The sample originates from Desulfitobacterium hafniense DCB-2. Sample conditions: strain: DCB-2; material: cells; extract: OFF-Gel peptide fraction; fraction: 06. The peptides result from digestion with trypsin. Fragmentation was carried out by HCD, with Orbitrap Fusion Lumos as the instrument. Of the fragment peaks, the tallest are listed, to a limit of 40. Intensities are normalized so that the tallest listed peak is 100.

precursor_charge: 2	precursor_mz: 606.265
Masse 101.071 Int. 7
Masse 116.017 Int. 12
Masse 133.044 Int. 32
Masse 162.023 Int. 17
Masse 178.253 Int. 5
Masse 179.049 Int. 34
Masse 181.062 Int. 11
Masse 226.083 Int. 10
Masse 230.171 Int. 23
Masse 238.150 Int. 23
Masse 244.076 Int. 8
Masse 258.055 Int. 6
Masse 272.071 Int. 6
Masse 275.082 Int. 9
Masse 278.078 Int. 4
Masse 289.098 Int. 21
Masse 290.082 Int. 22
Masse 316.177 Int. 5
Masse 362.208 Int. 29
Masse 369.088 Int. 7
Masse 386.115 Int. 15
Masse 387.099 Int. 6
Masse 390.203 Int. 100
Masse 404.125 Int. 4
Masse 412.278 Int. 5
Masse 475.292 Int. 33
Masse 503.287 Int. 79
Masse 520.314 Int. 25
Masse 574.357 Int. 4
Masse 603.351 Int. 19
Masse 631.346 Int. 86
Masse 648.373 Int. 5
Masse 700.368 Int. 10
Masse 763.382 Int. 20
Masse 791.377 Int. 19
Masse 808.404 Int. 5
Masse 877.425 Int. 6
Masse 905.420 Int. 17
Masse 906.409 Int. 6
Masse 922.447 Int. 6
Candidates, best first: {"(+229.16)-C(+57.02)IQC(+57.02)NQC(+57.02)": "very high"}
PTMs: a TMT 6/10/11-plex tag on the N-terminus, carbamidomethylation on C1, carbamidomethylation on C4 and carbamidomethylation on C7; Molecular formula: C43[13C]4H79N14[15N]O16S3; Theoretical neutral mass: 1210.5096 Da; Explained intensity: 74%; Bond coverage: 6 of 6; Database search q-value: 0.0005; Precursor neutral mass: 1210.515 Da; Peptide ends: one end was not made by the enzyme; Stretches of unproven order: none
Fragment annotation:
Masse 101.071 Int. 7 = Q immonium
Masse 116.017 Int. 12 = ?
Masse 133.044 Int. 32 = C(cam) immonium
Masse 162.023 Int. 17 = ?
Masse 178.253 Int. 5 = ?
Masse 179.049 Int. 34 = y1
Masse 181.062 Int. 11 = ?
Masse 226.083 Int. 10 = ?
Masse 230.171 Int. 23 = whole tag
Masse 238.150 Int. 23 = ?
Masse 244.076 Int. 8 = ?
Masse 258.055 Int. 6 = ?
Masse 272.071 Int. 6 = ?
Masse 275.082 Int. 9 = internal-C(+57.02)N
Masse 278.078 Int. 4 = ?
Masse 289.098 Int. 21 = y2-H2O
Masse 290.082 Int. 22 = y2-NH3
Masse 316.177 Int. 5 = ?
Masse 362.208 Int. 29 = a1
Masse 369.088 Int. 7 = ?
Masse 386.115 Int. 15 = ?
Masse 387.099 Int. 6 = ?
Masse 390.203 Int. 100 = b1
Masse 404.125 Int. 4 = y3-NH3
Masse 412.278 Int. 5 = ?
Masse 475.292 Int. 33 = a2
Masse 503.287 Int. 79 = b2
Masse 520.314 Int. 25 = ?
Masse 574.357 Int. 4 = ?
Masse 603.351 Int. 19 = a3
Masse 631.346 Int. 86 = b3
Masse 648.373 Int. 5 = ?
Masse 700.368 Int. 10 = ?
Masse 763.382 Int. 20 = a4
Masse 791.377 Int. 19 = b4
Masse 808.404 Int. 5 = ?
Masse 877.425 Int. 6 = a5
Masse 905.420 Int. 17 = b5
Masse 906.409 Int. 6 = ?
Masse 922.447 Int. 6 = ?